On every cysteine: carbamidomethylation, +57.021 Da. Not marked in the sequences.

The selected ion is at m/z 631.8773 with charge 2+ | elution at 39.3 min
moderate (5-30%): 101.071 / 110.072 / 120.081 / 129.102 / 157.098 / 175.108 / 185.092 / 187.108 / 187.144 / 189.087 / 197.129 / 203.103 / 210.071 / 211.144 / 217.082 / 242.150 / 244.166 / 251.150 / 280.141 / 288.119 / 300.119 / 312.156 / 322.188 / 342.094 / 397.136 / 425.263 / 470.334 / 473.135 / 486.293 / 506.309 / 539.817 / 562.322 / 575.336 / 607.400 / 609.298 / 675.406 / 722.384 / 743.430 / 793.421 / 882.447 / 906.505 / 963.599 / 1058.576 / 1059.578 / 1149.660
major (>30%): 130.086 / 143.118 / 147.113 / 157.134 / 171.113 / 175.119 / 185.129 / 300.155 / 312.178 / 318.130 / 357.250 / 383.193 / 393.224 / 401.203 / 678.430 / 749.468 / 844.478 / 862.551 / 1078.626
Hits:
#1 LADTIAAHLPIK [0.99]
Calculated monoisotopic mass: 1261.7394 Da
Mass error: +0.5 ppm
Matched intensity: 56%
Bond coverage: 9 of 11
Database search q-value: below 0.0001
Protein match: Lon protease (lon, Q0KBK2)
Position in protein: 169-180
Taxon: Cupriavidus necator
Measured neutral mass: 1261.740 Da
Order not fixed by the main ion series: A7-H8, P10-I11
Peak annotations: 749.468 is y7; 357.250 is y3; 157.134 is a2; 185.129 is b2; 147.113 is y1; 401.203 is b4; 1078.626 is y10; 130.086 is y1-17; 383.193 is b4-18; 862.551 is y8; 393.224 is internal IAAH; 300.155 is b3; 678.430 is y6; 110.072 is immonium H; 129.102 is y1-18; 470.334 is y4; 217.082 is internal DT; 963.599 is y9; 793.421 is b8; 906.505 is b9; 539.817 is y10^2+; 575.336 is y11^2+; 280.141 is internal AAH; 288.119 is internal ADT; 211.144 is internal LP; 251.150 is internal HL; 1149.660 is y11; 322.188 is internal AHL; 189.087 is internal DT-28
Looks chimeric with: TTDVTGSIELPK, charge 2, m/z 630.84; its peaks: 203.103 is b2; 244.166 is y2; 318.130 is b3; 486.293 is y4; 743.430 is y7; 844.478 is y8; 1058.576 is y10

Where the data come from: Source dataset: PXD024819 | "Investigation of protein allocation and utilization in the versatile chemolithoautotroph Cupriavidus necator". Organism: Cupriavidus necator H16. Sample conditions: strain: H16 (DSM 428); genome: GCA_000009285.2; material: whole cells; setting: chemostat steady state; medium: minimal medium, ammonium limitation (fructose carbon source); dilution rate: 0.25 per hour. The proteins underwent trypsin digestion. Fragment spectra were generated by HCD and measured on Q Exactive HF.